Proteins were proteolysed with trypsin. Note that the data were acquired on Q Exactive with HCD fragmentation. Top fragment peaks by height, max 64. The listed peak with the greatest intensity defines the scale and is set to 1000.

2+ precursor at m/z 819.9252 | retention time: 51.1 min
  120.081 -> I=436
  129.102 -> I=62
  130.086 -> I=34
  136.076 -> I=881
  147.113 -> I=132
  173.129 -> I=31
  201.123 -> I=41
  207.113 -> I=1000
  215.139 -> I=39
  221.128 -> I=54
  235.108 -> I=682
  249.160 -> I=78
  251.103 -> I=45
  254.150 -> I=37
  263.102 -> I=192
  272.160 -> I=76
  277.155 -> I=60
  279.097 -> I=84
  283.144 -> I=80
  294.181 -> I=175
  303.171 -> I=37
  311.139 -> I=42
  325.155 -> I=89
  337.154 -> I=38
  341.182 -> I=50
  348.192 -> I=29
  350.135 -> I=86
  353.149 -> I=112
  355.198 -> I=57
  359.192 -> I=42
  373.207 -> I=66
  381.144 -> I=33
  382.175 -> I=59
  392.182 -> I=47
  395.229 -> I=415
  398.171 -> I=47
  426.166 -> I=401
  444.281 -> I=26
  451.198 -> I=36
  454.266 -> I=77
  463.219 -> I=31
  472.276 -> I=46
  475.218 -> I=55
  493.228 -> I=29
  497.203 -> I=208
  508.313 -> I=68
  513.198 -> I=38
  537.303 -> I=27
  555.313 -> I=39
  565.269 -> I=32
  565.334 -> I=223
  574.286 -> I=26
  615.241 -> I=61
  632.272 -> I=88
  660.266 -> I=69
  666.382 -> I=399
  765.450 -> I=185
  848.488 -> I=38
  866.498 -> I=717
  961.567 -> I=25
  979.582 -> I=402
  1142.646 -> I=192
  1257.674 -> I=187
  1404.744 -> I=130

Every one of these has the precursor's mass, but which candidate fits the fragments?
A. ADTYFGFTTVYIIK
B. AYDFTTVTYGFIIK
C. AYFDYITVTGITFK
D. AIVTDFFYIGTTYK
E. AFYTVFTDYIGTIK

Candidate C: AYFDYITVTGITFK. Match counts for b and y ions: 1 for A, 6 for B, 16 for C, 1 for D and 3 for E.

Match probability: 0.99
Fragment assignments: 147.113 is y1, 294.181 is y2, 395.229 is y3, 508.313 is y4, 565.334 is y5, 666.382 is y6, 765.450 is y7, 866.498 is y8, 979.582 is y9, 1142.646 is y10, 1257.674 is y11, 1404.744 is y12, 235.108 is b2, 382.175 is b3, 497.203 is b4, 660.266 is b5, 129.102 is y1-H2O, 130.086 is y1-NH3, 277.155 is y2-NH3, 848.488 is y8-H2O, 961.567 is y9-H2O, 207.113 is a2, 632.272 is a5, 173.129 is TV-CO internal, 201.123 is TV internal, 215.139 is IT internal, 251.103 is DY-CO internal, 254.150 is TGI-H2O internal, 263.102 is FD internal, 272.160 is TGI internal, 279.097 is DY internal, 283.144 is YF-CO internal, 311.139 is YF internal, 359.192 is TVTG internal, 373.207 is TGIT internal, 392.182 is DYI internal, 426.166 is YFD internal, 493.228 is DYIT internal, 120.081 is imm(F), 136.076 is imm(Y)